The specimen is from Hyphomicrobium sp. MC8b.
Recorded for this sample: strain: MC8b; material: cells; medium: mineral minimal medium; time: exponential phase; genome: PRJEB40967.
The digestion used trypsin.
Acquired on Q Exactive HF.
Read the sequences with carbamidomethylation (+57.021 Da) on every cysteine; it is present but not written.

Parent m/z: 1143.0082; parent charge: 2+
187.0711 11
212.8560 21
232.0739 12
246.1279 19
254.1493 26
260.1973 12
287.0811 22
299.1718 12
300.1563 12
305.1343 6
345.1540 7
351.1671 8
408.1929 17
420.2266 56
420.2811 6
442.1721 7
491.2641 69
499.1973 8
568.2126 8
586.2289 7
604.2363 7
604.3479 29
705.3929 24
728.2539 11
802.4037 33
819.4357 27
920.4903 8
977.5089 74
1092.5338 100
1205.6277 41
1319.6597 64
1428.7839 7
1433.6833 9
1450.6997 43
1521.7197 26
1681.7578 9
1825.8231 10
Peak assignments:
y2 260.1973
y3 420.2266
y4 491.2641
y5 604.3479
y6 705.3929
y7 819.4357
y8 920.4903
y9 977.5089
y10 1092.5338
y11 1205.6277
y12 1319.6597
y13 1450.6997
y14 1521.7197
y15 1681.7578
y17 1825.8231
b2 187.0711
b3 300.1563
b6 604.2363
y7-NH3 802.4037
y13-NH3 1433.6833
b4-H2O 442.1721
b5-H2O 499.1973
b6-H2O 586.2289
internal-CA 232.0739
Proposed sequence: EGICGSCAMNIDGTNTLACLK
Conf.: very high
Mods: only the fixed ones
Calculated mass: 2283.9956 Da
Precursor mass error: +2.7 ppm
Cleavages seen: 17 of 20